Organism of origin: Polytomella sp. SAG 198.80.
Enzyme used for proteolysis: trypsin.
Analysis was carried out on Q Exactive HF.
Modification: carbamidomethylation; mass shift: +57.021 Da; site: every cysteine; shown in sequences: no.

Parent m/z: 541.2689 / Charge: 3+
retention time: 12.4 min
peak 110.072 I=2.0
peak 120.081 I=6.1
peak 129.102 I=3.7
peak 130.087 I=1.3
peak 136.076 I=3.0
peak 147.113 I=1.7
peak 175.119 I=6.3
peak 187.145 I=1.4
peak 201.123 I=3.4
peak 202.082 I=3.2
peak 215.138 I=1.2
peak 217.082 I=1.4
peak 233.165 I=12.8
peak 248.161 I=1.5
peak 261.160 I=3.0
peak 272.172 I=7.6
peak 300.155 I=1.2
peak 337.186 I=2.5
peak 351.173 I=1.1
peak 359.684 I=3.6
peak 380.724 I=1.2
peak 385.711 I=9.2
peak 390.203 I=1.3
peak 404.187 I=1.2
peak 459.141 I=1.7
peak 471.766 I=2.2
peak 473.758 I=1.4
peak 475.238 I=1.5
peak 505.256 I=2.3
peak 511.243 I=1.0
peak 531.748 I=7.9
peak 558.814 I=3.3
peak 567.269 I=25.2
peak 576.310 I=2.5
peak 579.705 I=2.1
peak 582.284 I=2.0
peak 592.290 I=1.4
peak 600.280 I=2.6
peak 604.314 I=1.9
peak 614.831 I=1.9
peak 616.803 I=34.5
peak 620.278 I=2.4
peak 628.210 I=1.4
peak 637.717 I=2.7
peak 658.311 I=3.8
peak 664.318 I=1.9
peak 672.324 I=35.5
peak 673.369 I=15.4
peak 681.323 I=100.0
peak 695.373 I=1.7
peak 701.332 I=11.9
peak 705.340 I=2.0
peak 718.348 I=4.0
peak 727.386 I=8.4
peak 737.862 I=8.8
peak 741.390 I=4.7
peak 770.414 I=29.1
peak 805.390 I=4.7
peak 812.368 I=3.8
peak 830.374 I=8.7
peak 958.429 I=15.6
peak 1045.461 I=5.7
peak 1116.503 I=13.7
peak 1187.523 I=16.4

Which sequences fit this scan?
FIEVASQETGRNDR
Match probability: 99%
Alternatives: none in contention

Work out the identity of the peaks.
y1 (175.119) | y3 (404.187) | y6 (718.348) | y6^2 (359.684) | y9^2 (531.748) | y10^2 (567.269) | y11^2 (616.803) | y12^2 (681.323) | y13^2 (737.862) | b2 (261.160) | b3 (390.203) | y5-NH3 (600.280) | y5-H2O^2 (300.155) | y6-NH3 (701.332) | y6-NH3^2 (351.173) | y7-NH3 (830.374) | y8-NH3 (958.429) | y9-NH3 (1045.461) | y10-NH3 (1116.503) | y12-H2O^2 (672.324) | b12-NH3^2 (658.311) | a2 (233.165) | immonium F (120.081)

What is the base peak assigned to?
m/z 681.323 is identified as y12^2, representing the last 12 residues (EVASQETGRNDR), charge 2+.